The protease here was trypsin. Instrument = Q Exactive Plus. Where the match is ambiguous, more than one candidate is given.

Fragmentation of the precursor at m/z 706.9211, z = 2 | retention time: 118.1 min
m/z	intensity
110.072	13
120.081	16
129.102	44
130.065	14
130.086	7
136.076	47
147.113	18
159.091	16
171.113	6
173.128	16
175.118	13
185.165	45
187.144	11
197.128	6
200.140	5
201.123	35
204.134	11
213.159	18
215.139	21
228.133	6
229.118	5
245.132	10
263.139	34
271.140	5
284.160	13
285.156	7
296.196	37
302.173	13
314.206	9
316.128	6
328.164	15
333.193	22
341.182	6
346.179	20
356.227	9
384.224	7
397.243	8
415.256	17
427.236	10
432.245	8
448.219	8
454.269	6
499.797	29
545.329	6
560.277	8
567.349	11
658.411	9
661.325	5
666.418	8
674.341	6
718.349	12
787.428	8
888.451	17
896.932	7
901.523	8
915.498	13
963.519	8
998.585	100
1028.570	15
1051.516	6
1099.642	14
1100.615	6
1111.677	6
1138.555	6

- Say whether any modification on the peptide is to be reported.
  No, none to report.

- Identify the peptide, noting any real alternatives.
  LSLTPGSVLLVEGK [very high, 99%]

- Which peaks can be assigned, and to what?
  147.11 y1, 204.13 y2, 432.25 y4, 545.33 y5, 658.41 y6, 998.59 y10, 499.80 y10(2+), 1099.64 y11, 201.12 b2, 314.21 b3, 415.26 b4, 129.10 y1-18, 130.09 y1-17, 296.20 b3-18, 397.24 b4-18, 173.13 a2, 284.16 internal SLT-18, 302.17 internal SLT, 341.18 internal PGSV, 567.35 internal PGSVLL

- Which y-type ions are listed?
  y1, y2, y4, y5, y6, y10 and y11.

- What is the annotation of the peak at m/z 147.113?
  The peak at m/z 147.113 belongs to y1, i.e. the last residue (K), charge 1+.